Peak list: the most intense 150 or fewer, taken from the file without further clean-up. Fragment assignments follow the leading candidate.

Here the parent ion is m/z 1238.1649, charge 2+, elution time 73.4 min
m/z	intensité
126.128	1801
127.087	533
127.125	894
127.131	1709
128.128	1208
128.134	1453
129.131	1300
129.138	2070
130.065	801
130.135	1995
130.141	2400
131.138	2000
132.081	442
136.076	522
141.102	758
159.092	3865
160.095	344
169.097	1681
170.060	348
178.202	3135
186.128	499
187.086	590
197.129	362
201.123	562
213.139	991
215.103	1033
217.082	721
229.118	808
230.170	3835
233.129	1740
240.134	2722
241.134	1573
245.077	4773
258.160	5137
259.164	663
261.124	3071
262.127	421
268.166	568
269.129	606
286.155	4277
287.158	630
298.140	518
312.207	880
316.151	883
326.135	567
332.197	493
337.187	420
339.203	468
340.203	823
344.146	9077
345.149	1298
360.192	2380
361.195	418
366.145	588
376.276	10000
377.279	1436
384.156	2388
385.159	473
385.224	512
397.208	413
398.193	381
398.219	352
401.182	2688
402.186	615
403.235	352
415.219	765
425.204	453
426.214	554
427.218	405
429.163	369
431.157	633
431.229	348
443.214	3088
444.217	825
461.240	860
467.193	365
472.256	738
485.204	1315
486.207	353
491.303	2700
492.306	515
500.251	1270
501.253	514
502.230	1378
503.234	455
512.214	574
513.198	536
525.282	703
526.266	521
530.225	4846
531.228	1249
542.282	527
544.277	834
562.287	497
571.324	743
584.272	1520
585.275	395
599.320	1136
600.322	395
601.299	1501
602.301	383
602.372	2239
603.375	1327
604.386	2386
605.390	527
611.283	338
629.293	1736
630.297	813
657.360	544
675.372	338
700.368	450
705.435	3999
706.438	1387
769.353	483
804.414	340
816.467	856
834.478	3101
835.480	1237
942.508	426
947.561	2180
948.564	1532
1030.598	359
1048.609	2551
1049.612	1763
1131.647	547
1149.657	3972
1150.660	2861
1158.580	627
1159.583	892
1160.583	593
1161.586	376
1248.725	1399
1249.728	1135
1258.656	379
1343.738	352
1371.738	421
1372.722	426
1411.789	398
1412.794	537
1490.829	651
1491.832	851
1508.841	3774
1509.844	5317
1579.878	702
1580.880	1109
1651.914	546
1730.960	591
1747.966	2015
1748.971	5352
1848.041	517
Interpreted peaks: 376.276 -> y1+ +K[+229.1629] | 491.303 -> y2+ +D | 604.386 -> y3+ +L | 705.435 -> y4+ +T | 834.478 -> y5+ +E | 947.561 -> y6+ +L | 1048.609 -> y7+ +T | 1149.657 -> y8+ +T | 1248.725 -> y9+ +V | 1411.789 -> y10+ +Y | 1508.841 -> y11+ +P | 1579.878 -> y12+ +A | 1747.966 -> y14+ +PA | 286.155 -> b2+ +WV | 401.182 -> b3+ +D | 530.225 -> b4+ +E | 629.293 -> b5+ +V | 816.467 -> y5-H2O+ | 1030.598 -> y7-H2O+ | 1131.647 -> y8-H2O+ | 1490.829 -> y11-H2O+ | 512.214 -> b4-H2O+ | 611.283 -> b5-H2O+ | 258.160 -> a2+ | 502.230 -> a4+ | 601.299 -> a5+ | 141.102 -> internal PA-CO | 169.097 -> internal PA | 197.129 -> internal VP | 201.123 -> internal VT | 215.103 -> internal VD | 217.082 -> internal DE-CO | 229.118 -> internal EV | 233.129 -> internal PY-CO | 240.134 -> internal PAA | 245.077 -> internal DE | 261.124 -> internal PY | 268.166 -> internal VPA | 326.135 -> internal VDE-H2O | 337.187 -> internal PAAP | 339.203 -> internal VPAA | 344.146 -> internal VDE | 360.192 -> internal PYV | 431.229 -> internal APYV | 443.214 -> internal VDEV | 461.240 -> internal PYVT | 500.251 -> internal PAAPY | 562.287 -> internal PYVTT | 599.320 -> internal PAAPYV | 675.372 -> internal PYVTTL | 136.076 -> immonium Y | 159.092 -> immonium W | 230.170 -> whole tag | 126.128 -> reporter | 127.125 -> reporter | 127.131 -> reporter | 128.128 -> reporter | 128.134 -> reporter | 129.131 -> reporter | 129.138 -> reporter | 130.135 -> reporter | 130.141 -> reporter | 131.138 -> reporter | 160.095 -> immonium W isotope | 259.164 -> a2+ isotope | 262.127 -> internal PY isotope | 287.158 -> b2+ isotope | 345.149 -> internal VDE isotope | 361.195 -> internal PYV isotope | 377.279 -> y1+ isotope | 402.186 -> b3+ isotope | 444.217 -> internal VDEV isotope | 492.306 -> y2+ isotope | 501.253 -> internal PAAPY isotope | 503.234 -> a4+ isotope | 531.228 -> b4+ isotope | 600.322 -> internal PAAPYV isotope | 602.301 -> a5+ isotope | 605.390 -> y3+ isotope | 630.297 -> b5+ isotope | 706.438 -> y4+ isotope | 835.480 -> y5+ isotope | 948.564 -> y6+ isotope | 1049.612 -> y7+ isotope | 1150.660 -> y8+ isotope | 1249.728 -> y9+ isotope | 1412.794 -> y10+ isotope | 1491.832 -> y11-H2O+ isotope | 1509.844 -> y11+ isotope | 1580.880 -> y12+ isotope
First choice: WVDEVVPAAPYVTTLETLDK[+229.1629] (99%)
Mods: a TMT 6/10/11-plex tag on K20
Elemental formula: C112[13C]4H180N23[15N]O35
Precursor mass error: +0.2 ppm
Share of listed intensity explained: 77%
Bond coverage: 17 of 19
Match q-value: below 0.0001

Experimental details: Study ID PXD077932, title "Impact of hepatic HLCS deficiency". The sample originates from Mus musculus. Experimental condition: run type: fraction series; material: liver; genotype: Hlcs floxed; time: 24 h fasted; tmt mix: eGFP-injected control and iCre-injected Hlcs liver knockout; fraction: 13. The digesting enzyme was trypsin. Run on Orbitrap Fusion Lumos, fragmented with HCD.